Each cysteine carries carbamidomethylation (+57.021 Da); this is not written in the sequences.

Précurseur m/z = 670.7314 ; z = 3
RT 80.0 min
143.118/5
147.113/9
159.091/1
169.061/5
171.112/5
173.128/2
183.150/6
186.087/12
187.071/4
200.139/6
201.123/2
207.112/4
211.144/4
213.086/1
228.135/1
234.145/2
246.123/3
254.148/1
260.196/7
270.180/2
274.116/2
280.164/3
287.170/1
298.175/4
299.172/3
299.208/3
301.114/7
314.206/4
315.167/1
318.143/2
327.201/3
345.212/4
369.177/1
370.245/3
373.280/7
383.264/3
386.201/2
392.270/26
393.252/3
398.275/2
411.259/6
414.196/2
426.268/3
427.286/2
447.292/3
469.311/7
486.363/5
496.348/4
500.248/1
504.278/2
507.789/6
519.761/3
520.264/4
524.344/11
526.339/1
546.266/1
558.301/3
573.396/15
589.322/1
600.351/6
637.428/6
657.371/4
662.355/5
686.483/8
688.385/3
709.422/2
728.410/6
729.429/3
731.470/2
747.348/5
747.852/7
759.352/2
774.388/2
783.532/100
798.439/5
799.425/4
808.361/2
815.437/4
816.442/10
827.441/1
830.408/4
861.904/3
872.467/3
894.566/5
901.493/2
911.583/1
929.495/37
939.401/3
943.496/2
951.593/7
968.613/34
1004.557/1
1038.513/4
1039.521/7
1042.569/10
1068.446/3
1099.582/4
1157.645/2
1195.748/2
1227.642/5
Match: AKVAVMGASGGIGQPLSLLLK (prob. 0.99)
Error: +0.8 ppm; Explained intensity: 72%; Backbone bonds with an ion: 19 of 20; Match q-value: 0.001; From protein: Malate dehydrogenase (A0A7M7Q803); Location: 28-48; Residues the ladder does not order: A1-K2
Peak annotations: 783.532 y(7) | 929.495 b(11) | 968.613 y(9) | 392.270 y(7) 2+ | 573.396 y(5) | 186.087 internal GQ | 524.344 internal PLSLL | 1042.569 b(12) | 147.113 y(1) | 686.483 y(6) | 951.593 y(9)-NH3 | 373.280 y(3) | 469.311 b(5) | 260.196 y(2) | 728.410 b(8) | 183.150 internal PL-CO | 411.259 internal PLSL | 637.428 internal PLSLLL | 200.139 b(2) | 600.351 b(6) | 894.566 y(8)-NH3 | 171.112 internal VA | 143.118 internal VA-CO | 1227.642 b(14) | 486.363 y(4) | 1099.582 b(13) | 298.175 internal PLS | 314.206 internal LSL | 211.144 internal PL | 657.371 b(7) | 815.437 b(9) | 299.172 internal IGQ | 447.292 y(8)-H2O 2+ | 280.164 internal PLS-H2O | 872.467 b(10) | 383.264 y(7)-H2O 2+ | 370.245 b(4) | 299.208 b(3) | 1195.748 y(12) | 270.180 internal VAV | 201.123 internal LS | 173.128 internal LS-CO | 901.493 a(11) | 398.275 internal KVAV | 315.167 internal SGGI | 228.135 internal GGI | 911.583 y(8)

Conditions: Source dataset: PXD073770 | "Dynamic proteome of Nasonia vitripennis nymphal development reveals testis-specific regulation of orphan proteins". The biological source of the sample is Nasonia vitripennis. The digest was prepared with trypsin. Analysis was carried out on Q Exactive HF.